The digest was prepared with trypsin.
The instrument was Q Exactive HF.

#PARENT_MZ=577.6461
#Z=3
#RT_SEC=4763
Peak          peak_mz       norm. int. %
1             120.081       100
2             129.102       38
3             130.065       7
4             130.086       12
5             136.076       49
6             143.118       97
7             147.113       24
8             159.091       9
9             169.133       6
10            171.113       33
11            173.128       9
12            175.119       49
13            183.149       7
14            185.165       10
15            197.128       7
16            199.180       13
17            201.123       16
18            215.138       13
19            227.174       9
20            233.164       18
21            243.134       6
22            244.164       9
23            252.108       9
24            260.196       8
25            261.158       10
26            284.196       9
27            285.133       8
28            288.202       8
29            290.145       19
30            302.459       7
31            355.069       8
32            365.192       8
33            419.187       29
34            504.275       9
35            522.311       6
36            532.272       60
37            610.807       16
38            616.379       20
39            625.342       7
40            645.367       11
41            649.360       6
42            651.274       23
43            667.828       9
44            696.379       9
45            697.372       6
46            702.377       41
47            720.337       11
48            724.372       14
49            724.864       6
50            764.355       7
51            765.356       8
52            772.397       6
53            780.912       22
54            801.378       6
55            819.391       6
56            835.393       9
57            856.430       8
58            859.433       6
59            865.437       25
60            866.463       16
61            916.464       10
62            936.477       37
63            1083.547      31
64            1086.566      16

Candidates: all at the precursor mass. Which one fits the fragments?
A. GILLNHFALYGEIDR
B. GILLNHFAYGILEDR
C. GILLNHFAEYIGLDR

Chosen: B (GILLNHFAYGILEDR).

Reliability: near certain
Peaks accounted for: imm. F = 120.081, a2+ = 143.118, y4+ = 532.272, imm. Y = 136.076, y1+ = 175.119, y6+ = 702.377, y8+ = 936.477, b2+ = 171.113, y9+ = 1083.547, y3+ = 419.187, y7+ = 865.437, y13++ = 780.912, y2+ = 290.145, b10+ = 1086.566, y10++ = 610.807, y12++ = 724.372, int. LE-CO = 215.138, int. IL-CO = 199.180, int. IL = 227.174, y11++ = 667.828, int. NH = 252.108, b3+ = 284.196, int. LNH = 365.192, int. HF = 285.133, int. LE = 243.134, y13-NH3++ = 772.397